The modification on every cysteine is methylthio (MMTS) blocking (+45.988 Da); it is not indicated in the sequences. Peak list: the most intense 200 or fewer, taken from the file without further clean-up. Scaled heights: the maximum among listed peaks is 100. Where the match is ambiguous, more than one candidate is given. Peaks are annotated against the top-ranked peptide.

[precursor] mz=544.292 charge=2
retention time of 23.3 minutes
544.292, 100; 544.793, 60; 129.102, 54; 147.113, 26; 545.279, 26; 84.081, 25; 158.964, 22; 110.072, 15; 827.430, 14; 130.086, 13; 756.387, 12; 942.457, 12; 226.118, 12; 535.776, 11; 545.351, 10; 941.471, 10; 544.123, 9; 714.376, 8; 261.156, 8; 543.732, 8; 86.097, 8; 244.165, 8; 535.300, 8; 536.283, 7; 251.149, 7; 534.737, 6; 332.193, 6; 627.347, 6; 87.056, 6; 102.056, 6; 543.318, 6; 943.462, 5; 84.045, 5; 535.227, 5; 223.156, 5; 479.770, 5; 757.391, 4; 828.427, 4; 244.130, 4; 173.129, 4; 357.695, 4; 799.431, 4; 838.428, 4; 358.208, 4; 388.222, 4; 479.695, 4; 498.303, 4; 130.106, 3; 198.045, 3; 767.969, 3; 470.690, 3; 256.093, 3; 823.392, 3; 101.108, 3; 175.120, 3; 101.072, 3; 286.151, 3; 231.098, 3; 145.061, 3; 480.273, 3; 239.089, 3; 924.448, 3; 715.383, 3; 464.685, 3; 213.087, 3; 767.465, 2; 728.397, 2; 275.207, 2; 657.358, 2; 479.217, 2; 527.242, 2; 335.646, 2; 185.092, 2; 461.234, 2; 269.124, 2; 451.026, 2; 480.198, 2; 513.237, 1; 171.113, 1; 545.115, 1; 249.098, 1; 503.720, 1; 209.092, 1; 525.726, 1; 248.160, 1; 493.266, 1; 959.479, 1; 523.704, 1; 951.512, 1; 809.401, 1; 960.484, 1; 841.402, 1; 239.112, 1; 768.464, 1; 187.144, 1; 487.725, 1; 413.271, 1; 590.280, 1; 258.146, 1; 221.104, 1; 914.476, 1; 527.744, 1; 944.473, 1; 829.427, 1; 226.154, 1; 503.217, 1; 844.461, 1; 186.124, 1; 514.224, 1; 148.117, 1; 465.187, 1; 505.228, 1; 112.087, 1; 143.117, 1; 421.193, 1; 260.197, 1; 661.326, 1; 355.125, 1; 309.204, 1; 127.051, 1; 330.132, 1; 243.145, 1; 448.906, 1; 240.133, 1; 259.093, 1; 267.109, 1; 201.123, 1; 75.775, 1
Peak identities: 544.29 prec++; 544.79 prec++ iso1; 129.10 y1-H2O; 147.11 y1; 84.08 Imm-K-NH3; 827.43 b7; 130.09 y1-NH3; 756.39 b6; 535.78 prec-NH3++; 941.47 b8; 261.16 y2; 86.10 Imm-L/I; 536.28 prec-NH3++ iso1; 332.19 y3; 627.35 b5; 87.06 Imm-N; 102.06 a1; 84.05 Imm-E-H2O; 479.77 y8++; 757.39 b6 iso1; 828.43 b7 iso1; 244.13 y2-NH3; 799.43 a7; 498.30 b4; 130.11 y1-H2O iso1; 101.11 Imm-K; 286.15 b2; 480.27 y8++ iso1; 924.45 b8-NH3; 728.40 a6; 461.23 y4; 269.12 b2-NH3; 590.28 y5; 829.43 b7 iso2; 148.12 y1 iso1; 112.09 Imm-R-NH3; 330.13 internal EEA; 243.15 y2-H2O
Putative IDs:
1) ERIVEEANK, 0.99
Molecular formula: C45H78N14O17
Share of listed intensity explained: 59%
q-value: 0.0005
Residues whose order the peaks leave open: I3-V4

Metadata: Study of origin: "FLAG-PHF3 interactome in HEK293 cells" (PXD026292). The sample was obtained from Homo sapiens. The enzyme used for digestion was trypsin. Instrument and fragmentation method: Q Exactive, HCD.